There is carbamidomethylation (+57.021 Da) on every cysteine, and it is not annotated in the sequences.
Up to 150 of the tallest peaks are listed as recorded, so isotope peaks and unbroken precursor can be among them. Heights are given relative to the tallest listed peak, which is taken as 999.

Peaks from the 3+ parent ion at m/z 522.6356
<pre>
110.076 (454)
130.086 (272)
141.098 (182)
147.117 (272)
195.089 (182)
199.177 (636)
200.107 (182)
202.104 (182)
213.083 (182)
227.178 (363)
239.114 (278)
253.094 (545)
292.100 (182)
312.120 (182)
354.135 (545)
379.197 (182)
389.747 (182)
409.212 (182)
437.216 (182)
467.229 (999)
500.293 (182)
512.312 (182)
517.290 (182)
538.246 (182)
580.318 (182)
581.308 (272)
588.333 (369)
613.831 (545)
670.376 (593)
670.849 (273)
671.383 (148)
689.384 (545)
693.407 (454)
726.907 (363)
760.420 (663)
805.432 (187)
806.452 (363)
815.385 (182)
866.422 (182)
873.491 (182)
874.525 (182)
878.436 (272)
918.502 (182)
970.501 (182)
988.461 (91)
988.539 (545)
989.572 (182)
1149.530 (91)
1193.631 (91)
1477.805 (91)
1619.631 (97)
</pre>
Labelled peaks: 517.290 (y4); 588.333 (y5 +A); 689.384 (y6 +T); 760.420 (y7 +A); 873.491 (y8 +L); 988.539 (y9 +D); 613.831 (y11²⁺ +TH); 670.376 (y12²⁺ +L); 726.907 (y13²⁺ +L); 227.178 (b2 +LL); 693.407 (b6); 130.086 (y1-NH3); 580.318 (b11-H2O²⁺); 199.177 (a2); 239.114 (int. TH); 253.094 (int. HD); 437.216 (int. HDLA); 467.229 (int. LTHD)
Top candidate: LLLTHDLATAQELK (99%)
Molecular formula: C70H120N18O22; Error: +1.6 ppm; Intensity explained: 54%; Backbone bonds with an ion: 9 of 13; Observed mass: 1564.885 Da

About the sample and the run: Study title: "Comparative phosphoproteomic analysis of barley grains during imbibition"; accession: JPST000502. The sample: organism: Hordeum vulgare; strain: Golden Promise; material: embryo; extract: phosphopeptide enrichment (HAMMOC, titania). Digested with trypsin. For these measurements the instrument was TripleTOF 5600.